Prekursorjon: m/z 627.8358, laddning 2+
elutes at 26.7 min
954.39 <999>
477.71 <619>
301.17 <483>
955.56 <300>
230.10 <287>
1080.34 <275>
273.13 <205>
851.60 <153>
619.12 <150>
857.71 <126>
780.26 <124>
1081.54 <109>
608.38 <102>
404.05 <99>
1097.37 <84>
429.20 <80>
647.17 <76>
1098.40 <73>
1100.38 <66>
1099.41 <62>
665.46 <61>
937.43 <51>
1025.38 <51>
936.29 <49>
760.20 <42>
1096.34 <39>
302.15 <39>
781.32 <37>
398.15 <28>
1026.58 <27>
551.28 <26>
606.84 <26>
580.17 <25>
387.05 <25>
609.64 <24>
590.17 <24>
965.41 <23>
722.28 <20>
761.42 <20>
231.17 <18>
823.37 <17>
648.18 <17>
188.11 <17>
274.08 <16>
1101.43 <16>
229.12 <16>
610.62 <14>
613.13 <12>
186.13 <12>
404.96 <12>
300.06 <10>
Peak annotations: a1 = 273.13, b1 = 301.17, y3-17 = 387.05, b2 = 398.15, y3 = 404.05, y3 iso1 = 404.96, y8^2 = 429.20, y9^2 = 477.71, y5 = 590.17, b4 = 608.38, p-18^2 = 619.12, b5 = 665.46, b6 = 722.28, y7 = 760.20, b7 = 851.60, y9-18 = 936.29, y9 = 954.39, y9 iso1 = 955.56, b8 = 965.41, b9 = 1080.34, b9 iso1 = 1081.54
Top candidate: [+229.1629]-APPLGGENDR
Assignment confidence: 0.99
PTMs: a TMT 6/10/11-plex tag on the N-terminus
Formula: C50[13C]4H88N15[15N]O18
Mass error: +0.3 ppm
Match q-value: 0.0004
From protein: Nitric oxide synthase 1 (Nos1, Q9Z0J4)

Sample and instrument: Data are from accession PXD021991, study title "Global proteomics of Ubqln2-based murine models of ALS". Species in the dataset: Homo sapiens and Mus musculus. Sample details: material: hippocampus; tmt channels: Ubqln2 knockout and wild type littermates mixed; method: TMT10-plex SPS-MS3, Orbitrap Fusion; fraction: 10. Digestion protease: trypsin. The fragments were produced by CID. The fragment scans are low resolution (about ±0.5 m/z).